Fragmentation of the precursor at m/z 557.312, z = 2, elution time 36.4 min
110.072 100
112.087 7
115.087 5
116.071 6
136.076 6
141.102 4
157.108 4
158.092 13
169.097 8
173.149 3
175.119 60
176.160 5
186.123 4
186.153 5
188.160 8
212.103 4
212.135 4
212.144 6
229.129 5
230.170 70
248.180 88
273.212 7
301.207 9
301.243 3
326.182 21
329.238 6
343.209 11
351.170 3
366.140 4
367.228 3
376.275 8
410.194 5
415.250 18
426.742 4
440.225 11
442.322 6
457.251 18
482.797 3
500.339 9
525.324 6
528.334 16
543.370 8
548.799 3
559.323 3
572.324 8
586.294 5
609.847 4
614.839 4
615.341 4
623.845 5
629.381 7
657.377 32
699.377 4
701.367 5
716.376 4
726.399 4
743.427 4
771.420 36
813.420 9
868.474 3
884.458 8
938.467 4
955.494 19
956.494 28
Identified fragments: 230.170: whole tag; 175.119: y1; 771.420: b5; 657.377: b4; 326.182: y3-NH3; 457.251: y4; 415.250: b2; 528.334: b3; 158.092: y1-NH3; 440.225: y4-NH3; 343.209: y3; 500.339: a3; 813.420: y7; 301.207: b1; 112.087: imm R-NH3; 273.212: a1; 629.381: a4; 229.129: y4^2; 586.294: y5; 699.377: y6; 743.427: a5; 157.108: y1-H2O; 868.474: b6; 548.799: prec-NH3^2
Proposed peptides:
1. [+229.1629]-ANLENPAR | 99%
PTMs: a TMT 6/10/11-plex tag on the N-terminus
Formula: C44[13C]4H81N14[15N]O15
Theoretical neutral mass: 1112.6141 Da
Explained intensity: 48%
Backbone bonds with an ion: 7 of 7
Stretches of unproven order: none

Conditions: Sample origin: Equus caballus. Sample conditions: strain: Thoroughbred; material: gluteus medius muscle; mixed groups: 5 RER-susceptible and 5 control horses in one TMT11 multiplex. Enzymatic digestion was performed using trypsin. Instrument used: Q Exactive HF.